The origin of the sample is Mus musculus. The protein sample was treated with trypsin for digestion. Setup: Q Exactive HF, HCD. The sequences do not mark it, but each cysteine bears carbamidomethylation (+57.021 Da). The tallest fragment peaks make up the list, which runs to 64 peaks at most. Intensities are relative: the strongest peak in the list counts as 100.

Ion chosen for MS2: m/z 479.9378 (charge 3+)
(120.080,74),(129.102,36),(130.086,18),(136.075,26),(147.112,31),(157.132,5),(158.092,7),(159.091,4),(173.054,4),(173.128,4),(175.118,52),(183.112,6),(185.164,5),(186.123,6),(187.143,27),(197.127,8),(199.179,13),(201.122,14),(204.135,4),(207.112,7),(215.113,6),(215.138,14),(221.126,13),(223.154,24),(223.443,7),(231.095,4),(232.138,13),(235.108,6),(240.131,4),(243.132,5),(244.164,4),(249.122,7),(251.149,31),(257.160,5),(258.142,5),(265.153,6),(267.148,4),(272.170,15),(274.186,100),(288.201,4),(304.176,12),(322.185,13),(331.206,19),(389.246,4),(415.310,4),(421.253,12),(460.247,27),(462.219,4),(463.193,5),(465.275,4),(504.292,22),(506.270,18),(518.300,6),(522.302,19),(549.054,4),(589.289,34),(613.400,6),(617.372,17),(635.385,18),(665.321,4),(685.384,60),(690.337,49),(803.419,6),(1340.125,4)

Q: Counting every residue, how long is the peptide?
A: Its length is 13 residues.

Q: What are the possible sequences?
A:
  HLAVTLLTEEVGR: high, 99%

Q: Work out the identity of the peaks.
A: 175.118 (y1 +R); 232.138 (y2 +G); 331.206 (y3 +V); 460.247 (y4 +E); 589.289 (y5 +E); 690.337 (y6 +T); 803.419 (y7 +L); 251.149 (b2 +HL); 322.185 (b3 +A); 421.253 (b4 +V); 522.302 (b5 +T); 635.385 (b6 +L); 158.092 (y1-NH3); 215.113 (y2-NH3); 304.176 (b3-H2O); 504.292 (b5-H2O); 617.372 (b6-H2O); 223.154 (a2)